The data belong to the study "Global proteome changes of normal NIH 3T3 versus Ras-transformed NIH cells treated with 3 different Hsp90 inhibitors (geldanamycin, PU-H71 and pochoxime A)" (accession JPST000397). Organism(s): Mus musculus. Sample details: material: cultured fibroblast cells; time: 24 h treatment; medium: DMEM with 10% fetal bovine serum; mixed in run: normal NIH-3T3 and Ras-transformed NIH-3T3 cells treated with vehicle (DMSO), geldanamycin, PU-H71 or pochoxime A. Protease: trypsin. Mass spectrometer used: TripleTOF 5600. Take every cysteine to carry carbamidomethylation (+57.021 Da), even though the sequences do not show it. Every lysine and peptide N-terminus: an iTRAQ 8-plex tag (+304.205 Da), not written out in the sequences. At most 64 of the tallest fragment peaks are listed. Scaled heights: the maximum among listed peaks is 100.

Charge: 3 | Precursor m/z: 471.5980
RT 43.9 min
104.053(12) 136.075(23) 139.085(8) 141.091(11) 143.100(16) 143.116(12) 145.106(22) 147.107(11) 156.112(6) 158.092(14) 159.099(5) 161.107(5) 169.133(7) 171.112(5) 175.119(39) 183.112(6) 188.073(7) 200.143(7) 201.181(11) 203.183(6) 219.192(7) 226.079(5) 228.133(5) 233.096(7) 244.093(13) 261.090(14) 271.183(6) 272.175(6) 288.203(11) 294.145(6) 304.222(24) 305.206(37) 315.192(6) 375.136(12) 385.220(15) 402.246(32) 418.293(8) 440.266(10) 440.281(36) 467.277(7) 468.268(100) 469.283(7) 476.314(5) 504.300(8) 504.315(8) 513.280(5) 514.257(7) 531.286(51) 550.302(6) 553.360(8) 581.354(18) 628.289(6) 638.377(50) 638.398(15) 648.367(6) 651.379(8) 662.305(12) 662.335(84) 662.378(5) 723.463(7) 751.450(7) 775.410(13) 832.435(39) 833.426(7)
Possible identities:
1) YLGLMENLR - 99%
Molecular formula: C56[13C]7H105N16[15N]O17S
Calculated monoisotopic mass: 1411.7800 Da
Precursor error: -5.6 ppm
Intensity explained: 63%
Bond coverage: 8 of 8
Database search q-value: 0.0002
Protein: Unconventional myosin-Ic (Myo1c, Q9WTI7)
Protein positions: 648-656
Observed mass: 1411.772 Da
Residues whose order the peaks leave open: none
Peaks accounted for:
104.053(12)(imm(M)) 136.075(23)(imm(Y)) 139.085(8)(unassigned) 141.091(11)(unassigned) 143.100(16)(unassigned) 143.116(12)(internal-LG-28) 145.106(22)(unassigned) 147.107(11)(unassigned) 156.112(6)(unassigned) 158.092(14)(y1-17) 159.099(5)(unassigned) 161.107(5)(unassigned) 169.133(7)(unassigned) 171.112(5)(internal-LG) 175.119(39)(y1) 183.112(6)(unassigned) 188.073(7)(unassigned) 200.143(7)(unassigned) 201.181(11)(unassigned) 203.183(6)(unassigned) 219.192(7)(unassigned) 226.079(5)(internal-EN-18) 228.133(5)(internal-NL) 233.096(7)(internal-ME-28) 244.093(13)(internal-EN) 261.090(14)(internal-ME) 271.183(6)(unassigned) 272.175(6)(unassigned) 288.203(11)(y2) 294.145(6)(unassigned) 304.222(24)(unassigned) 305.206(37)(unassigned) 315.192(6)(unassigned) 375.136(12)(unassigned) 385.220(15)(y3-17) 402.246(32)(y3) 418.293(8)(unassigned) 440.266(10)(unassigned) 440.281(36)(a1) 467.277(7)(unassigned) 468.268(100)(b1) 469.283(7)(unassigned) 476.314(5)(unassigned) 504.300(8)(unassigned) 504.315(8)(unassigned) 513.280(5)(y4-18) 514.257(7)(y4-17) 531.286(51)(y4) 550.302(6)(unassigned) 553.360(8)(a2) 581.354(18)(b2) 628.289(6)(unassigned) 638.377(50)(b3) 638.398(15)(unassigned) 648.367(6)(unassigned) 651.379(8)(unassigned) 662.305(12)(unassigned) 662.335(84)(y5) 662.378(5)(unassigned) 723.463(7)(unassigned) 751.450(7)(unassigned) 775.410(13)(y6) 832.435(39)(y7) 833.426(7)(unassigned)